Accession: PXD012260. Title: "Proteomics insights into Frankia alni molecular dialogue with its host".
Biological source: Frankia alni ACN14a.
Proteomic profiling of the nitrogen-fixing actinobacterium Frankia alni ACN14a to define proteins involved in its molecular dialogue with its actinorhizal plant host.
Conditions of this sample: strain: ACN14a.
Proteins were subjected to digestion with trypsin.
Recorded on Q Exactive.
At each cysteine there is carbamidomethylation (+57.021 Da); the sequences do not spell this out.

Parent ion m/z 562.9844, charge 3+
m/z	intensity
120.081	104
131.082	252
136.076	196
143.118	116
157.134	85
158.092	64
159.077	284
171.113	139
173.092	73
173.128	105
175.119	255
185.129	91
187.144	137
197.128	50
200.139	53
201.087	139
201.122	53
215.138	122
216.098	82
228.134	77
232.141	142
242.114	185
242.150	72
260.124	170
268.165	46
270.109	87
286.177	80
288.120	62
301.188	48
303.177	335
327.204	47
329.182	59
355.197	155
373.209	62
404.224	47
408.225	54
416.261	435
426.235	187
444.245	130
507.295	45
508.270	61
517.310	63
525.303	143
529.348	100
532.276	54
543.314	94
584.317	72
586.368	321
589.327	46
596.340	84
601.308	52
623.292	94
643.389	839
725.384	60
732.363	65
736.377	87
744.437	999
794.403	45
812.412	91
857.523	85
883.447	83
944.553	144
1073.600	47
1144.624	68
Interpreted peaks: [(175.119, "y1 +R"), (232.141, "y2 +G"), (303.177, "y3 +A"), (416.261, "y4 +L"), (529.348, "y5 +L"), (586.368, "y6 +G"), (643.389, "y7 +G"), (744.437, "y8 +T"), (857.523, "y9 +I"), (944.553, "y10 +S"), (1073.600, "y11 +E"), (1144.624, "y12 +A"), (159.077, "b2 +SA"), (260.124, "b3 +T"), (373.209, "b4 +L"), (444.245, "b5 +A"), (543.314, "b6 +V"), (158.092, "y1-NH3"), (242.114, "b3-H2O"), (355.197, "b4-H2O"), (426.235, "b5-H2O"), (525.303, "b6-H2O"), (596.340, "b7-H2O"), (725.384, "b8-H2O"), (812.412, "b9-H2O"), (131.082, "a2"), (143.118, "internal AV-CO"), (157.134, "internal LA-CO"), (171.113, "internal AV"), (173.092, "internal AT"), (173.128, "internal SI-CO"), (185.129, "internal LA"), (187.144, "internal TL-CO"), (197.128, "internal TL-H2O"), (201.087, "internal AE"), (201.122, "internal SI"), (215.138, "internal TL"), (216.098, "internal TGG"), (228.134, "internal GGL"), (242.150, "internal AVA"), (268.165, "internal ATL-H2O"), (270.109, "internal AES-H2O"), (286.177, "internal ATL"), (288.120, "internal AES"), (329.182, "internal ITGG")]
Top candidate: SATLAVAESITGGLLAGR
How sure: very high
PTMs: none | Precursor mass error: +0.1 ppm | Protein's organism: Frankia alni | Neutral mass: 1685.931 Da | Order not shown by the fragments: S1-A2